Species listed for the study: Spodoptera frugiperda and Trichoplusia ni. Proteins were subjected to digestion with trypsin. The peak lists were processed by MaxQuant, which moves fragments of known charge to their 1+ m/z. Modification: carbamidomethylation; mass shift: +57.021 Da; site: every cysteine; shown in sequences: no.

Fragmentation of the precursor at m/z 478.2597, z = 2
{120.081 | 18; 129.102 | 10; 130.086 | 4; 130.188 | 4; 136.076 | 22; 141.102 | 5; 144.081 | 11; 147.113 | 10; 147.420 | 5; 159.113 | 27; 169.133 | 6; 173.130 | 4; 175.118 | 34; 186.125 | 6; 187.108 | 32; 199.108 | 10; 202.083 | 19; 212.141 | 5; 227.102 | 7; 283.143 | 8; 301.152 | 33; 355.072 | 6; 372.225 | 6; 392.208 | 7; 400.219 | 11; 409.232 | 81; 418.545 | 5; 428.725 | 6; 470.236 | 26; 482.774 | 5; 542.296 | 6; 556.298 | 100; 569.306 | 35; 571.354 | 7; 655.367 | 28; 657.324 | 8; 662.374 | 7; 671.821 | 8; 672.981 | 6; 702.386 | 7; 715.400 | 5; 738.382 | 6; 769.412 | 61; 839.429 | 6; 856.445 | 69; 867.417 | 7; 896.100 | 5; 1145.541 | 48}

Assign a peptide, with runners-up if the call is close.
VSNVFPHR
Confidence in the match: almost certain
Other possibilities: none

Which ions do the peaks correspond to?
y4 556.298; y3 409.232; y7 856.445; y6 769.412; y1 175.118; b3 301.152; b2 187.108; y5 655.367; a2 159.113; int(SN) 202.083; immonium F 120.081; b4 400.219; b3-H2O 283.143; y3-NH3 392.208; y7 2+ 428.725; a4 372.225

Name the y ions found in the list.
y1, y3, y4, y5, y6 and y7.